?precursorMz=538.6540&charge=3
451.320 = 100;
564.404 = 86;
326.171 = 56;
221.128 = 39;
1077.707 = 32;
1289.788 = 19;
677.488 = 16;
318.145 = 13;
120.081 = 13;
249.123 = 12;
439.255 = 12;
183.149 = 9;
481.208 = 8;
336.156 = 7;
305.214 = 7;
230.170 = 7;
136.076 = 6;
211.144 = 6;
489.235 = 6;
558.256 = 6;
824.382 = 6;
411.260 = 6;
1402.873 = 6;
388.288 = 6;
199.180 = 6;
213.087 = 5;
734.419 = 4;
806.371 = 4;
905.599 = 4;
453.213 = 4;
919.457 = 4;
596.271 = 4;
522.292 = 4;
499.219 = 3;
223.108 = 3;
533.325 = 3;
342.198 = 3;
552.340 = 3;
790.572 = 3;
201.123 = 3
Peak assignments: 451.32 y1 +K[+304.2071]; 564.40 y2 +L; 677.49 y3 +L; 790.57 y4 +L; 905.60 y5 +D; 249.12 b2 +TF; 336.16 b3 +S; 499.22 b4 +Y; 596.27 b5 +P; 824.38 b7 +LD; 318.15 b3-18; 481.21 b4-18; 806.37 b7-18; 919.46 b8-18; 221.13 a2; 183.15 int(PL-28); 211.14 int(PL); 326.17 int(PLD); 439.26 int(PLDL); 489.24 int(YPLD); 552.34 int(PLDLL); 120.08 imm F; 136.08 imm Y; 305.21 intact tag
Peptide candidates:
1) TFSYPLDLLLK[+304.2071] 0.99
PTMs: a TMTpro tag on K11 | Explained intensity: 78% | Backbone bonds with an ion: 9 of 10 | Neutral mass: 1612.940 Da | Residues the ladder does not order: T1-F2

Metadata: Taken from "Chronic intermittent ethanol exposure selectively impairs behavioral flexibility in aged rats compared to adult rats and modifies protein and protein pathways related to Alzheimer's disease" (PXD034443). The sample under study is from Rattus norvegicus. Protease: trypsin. Instrument of acquisition: Q Exactive HF.